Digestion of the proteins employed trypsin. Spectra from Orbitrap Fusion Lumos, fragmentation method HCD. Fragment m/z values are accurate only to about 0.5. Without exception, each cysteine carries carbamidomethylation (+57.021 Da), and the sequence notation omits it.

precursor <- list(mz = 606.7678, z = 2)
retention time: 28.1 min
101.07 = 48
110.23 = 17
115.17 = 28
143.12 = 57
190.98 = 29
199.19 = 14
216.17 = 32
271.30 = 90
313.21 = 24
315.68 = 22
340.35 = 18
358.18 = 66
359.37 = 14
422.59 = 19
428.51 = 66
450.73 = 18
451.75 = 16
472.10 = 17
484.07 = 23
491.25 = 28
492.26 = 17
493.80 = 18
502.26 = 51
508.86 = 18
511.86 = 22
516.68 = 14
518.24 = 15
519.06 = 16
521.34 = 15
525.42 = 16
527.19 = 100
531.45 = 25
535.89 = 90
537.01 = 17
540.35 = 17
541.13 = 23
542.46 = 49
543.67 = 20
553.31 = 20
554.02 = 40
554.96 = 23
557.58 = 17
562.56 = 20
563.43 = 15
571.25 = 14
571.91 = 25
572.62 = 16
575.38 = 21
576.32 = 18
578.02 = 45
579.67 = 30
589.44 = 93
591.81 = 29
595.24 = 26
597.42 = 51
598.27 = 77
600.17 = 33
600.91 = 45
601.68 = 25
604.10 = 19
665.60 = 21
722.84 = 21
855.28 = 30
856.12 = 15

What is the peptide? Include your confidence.
AAQSPQQHSSGD
Estimated probability: 0.99

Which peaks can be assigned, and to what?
{"110.23": "immonium H", "115.17": "a2", "143.12": "b2", "190.98": "y2", "271.30": "b3", "315.68": "y6++", "358.18": "b4", "359.37": "b4 isotope", "428.51": "y8++", "502.26": "y5", "535.89": "y10++", "571.25": "y11++", "597.42": "p-H2O++", "855.28": "y8", "856.12": "y8 isotope"}

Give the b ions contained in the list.
b2, b3 and b4.

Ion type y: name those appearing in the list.
y2, y5, y6, y8, y10 and y11.

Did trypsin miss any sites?
There are none.

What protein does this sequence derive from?
Monocarboxylate transporter 1 (Slc16a1, P53986), residues 474 to 485.